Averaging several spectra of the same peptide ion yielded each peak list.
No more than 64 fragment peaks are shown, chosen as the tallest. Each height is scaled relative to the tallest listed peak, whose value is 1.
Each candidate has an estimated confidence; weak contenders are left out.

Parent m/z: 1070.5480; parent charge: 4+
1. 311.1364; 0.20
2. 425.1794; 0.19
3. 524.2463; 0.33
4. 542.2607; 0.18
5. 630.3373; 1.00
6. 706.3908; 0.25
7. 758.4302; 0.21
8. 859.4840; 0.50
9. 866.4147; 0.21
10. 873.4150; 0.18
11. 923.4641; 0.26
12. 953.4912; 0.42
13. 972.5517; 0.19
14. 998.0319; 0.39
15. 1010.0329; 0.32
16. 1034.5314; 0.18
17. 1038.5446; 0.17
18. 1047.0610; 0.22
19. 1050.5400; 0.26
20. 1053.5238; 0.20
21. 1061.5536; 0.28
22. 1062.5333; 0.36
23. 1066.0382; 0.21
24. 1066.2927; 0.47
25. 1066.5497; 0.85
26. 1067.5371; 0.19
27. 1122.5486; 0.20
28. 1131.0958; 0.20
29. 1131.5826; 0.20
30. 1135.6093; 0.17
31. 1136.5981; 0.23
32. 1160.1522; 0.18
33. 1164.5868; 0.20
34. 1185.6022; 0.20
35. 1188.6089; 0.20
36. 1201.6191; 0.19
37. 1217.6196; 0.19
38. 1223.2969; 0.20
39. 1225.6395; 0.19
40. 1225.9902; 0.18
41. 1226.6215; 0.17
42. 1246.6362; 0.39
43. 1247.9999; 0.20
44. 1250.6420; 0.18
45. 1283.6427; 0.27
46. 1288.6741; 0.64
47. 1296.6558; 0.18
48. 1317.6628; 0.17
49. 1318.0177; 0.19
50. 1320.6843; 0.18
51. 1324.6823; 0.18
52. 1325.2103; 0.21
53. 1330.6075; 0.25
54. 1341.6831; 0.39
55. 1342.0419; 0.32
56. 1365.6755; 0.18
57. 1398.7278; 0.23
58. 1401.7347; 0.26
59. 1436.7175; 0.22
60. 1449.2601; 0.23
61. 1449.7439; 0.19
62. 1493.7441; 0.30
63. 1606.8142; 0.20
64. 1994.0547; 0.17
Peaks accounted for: {"y5": 630.3373, "y6 +K": 758.4302, "y7 +T": 859.4840, "y8 +I": 972.5517, "y9 +Y": 1135.6093, "y10 +D": 1250.6420, "y11 +D": 1365.6755, "y12 +A": 1436.7175, "y13 +G": 1493.7441, "y14 +I": 1606.8142, "y17^2 +GLE": 953.4912, "y18^2 +L": 1010.0329, "y19^2 +I": 1066.5497, "y33^3": 1246.6362, "y35^3 +NV": 1317.6628, "b5": 542.2607, "b8 +ALM(ox)": 873.4150, "b20^2": 1131.0958, "b3-18": 311.1364, "b4-18": 425.1794, "b5-18": 524.2463, "b11-17": 1217.6196, "b20-17^2": 1122.5486, "b27-17^2": 1449.2601, "precursor-18^4": 1066.0382, "precursor-17^4": 1066.2927, "b20^2+i": 1131.5826, "y9+i": 1136.5981, "y35^3+i": 1318.0177, "b27-17^2+i": 1449.7439}
Assignment: EQANVALM(ox)FLTGRDNEVDKILGLEIGADDYITKPFNPR
Assignment confidence: 90%
Chemical formula: C189H300N50O61S | Backbone bonds with an ion: 16 of 37 | Protein match: Aerobic respiration control protein ArcA (arcA, P0A9Q1) | Species: Escherichia coli

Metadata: The analysed material came from Escherichia coli. The spectra were recorded with HCD fragmentation.